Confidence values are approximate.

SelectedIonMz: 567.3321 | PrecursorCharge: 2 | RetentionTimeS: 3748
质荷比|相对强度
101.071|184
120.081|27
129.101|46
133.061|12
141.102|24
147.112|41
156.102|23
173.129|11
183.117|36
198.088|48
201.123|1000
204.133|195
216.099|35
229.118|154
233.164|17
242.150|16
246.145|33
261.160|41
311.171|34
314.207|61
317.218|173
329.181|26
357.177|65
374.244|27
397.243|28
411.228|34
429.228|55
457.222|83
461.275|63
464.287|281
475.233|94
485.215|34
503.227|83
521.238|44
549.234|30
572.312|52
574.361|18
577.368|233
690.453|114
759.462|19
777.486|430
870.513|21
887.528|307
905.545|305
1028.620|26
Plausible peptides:
1. DIQSIIFLGK	99%
Modifications: none
Calculated mass: 1132.6492 Da
Cleavages seen: 8 of 9
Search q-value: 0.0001
Observed mass: 1132.650 Da
Residues the ladder does not order: D1-I2
Peak annotations: 101.071 -> Q immonium | 120.081 -> F immonium | 129.101 -> y1-H2O | 147.112 -> y1 | 198.088 -> int(QS-H2O) | 201.123 -> a2 | 204.133 -> y2 | 216.099 -> int(QS) | 229.118 -> b2 | 233.164 -> int(IF-CO) | 242.150 -> int(IQ) | 261.160 -> int(IF) | 314.207 -> int(SII) | 317.218 -> y3 | 329.181 -> a3 | 357.177 -> b3 | 374.244 -> int(IIF) | 461.275 -> int(SIIF) | 464.287 -> y4 | 577.368 -> y5 | 690.453 -> y6 | 777.486 -> y7 | 887.528 -> y8-H2O | 905.545 -> y8

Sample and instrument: Digestion of the proteins employed trypsin.